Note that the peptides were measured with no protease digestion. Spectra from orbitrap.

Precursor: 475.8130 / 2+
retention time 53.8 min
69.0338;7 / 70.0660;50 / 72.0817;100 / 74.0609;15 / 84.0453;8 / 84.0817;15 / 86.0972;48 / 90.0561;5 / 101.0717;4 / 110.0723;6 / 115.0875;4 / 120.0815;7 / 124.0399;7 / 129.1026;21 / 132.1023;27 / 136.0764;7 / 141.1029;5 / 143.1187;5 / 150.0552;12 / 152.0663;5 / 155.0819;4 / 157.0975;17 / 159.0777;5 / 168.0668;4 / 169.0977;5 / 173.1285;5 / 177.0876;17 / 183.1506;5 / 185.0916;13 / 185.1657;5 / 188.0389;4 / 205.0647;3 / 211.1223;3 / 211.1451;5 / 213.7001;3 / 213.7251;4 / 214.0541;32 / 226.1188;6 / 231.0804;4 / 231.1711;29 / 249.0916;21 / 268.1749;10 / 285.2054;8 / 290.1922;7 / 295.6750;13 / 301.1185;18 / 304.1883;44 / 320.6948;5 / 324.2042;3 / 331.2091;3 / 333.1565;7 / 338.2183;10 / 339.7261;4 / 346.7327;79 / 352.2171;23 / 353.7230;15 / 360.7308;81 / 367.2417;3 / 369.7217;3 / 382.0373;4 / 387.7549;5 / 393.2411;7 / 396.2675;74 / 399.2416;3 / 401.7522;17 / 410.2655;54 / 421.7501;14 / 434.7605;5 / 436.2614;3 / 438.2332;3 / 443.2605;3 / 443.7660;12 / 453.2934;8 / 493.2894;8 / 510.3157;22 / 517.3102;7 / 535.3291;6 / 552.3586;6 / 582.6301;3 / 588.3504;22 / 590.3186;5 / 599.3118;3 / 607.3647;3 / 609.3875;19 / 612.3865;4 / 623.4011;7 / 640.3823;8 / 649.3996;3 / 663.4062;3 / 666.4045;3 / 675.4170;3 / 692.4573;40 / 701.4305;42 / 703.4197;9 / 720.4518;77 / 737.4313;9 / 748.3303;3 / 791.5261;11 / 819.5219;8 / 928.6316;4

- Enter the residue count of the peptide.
  Its length is 9 residues.

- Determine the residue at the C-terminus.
  Residue: leucine or isoleucine (L/I).

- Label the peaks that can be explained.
  y1	132.10
y2	231.17
b2	285.21
b4	453.29
b5	510.32
b6	607.36
b6^2+	304.19
b7	720.45
b7^2+	360.73
b8	819.52
b8^2+	410.27
b2-17	268.17
b5-17	493.29
b6-17^2+	295.68
b7-17^2+	352.22
b8-17^2+	401.75
a7	692.46
a8	791.53
int. PA-28	141.10
int. GP	155.08
int. PA	169.10
int. PL-28	183.15
int. PL	211.15
int. PAG	226.12
int. PAGPLV	535.33
immonium P	70.07
immonium V	72.08
immonium K-17	84.08
immonium L/I	86.10

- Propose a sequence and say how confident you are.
  * KRPAGPLVL [98%]

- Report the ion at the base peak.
  m/z 72.0817 corresponds to immonium V, i.e. the immonium ion of valine.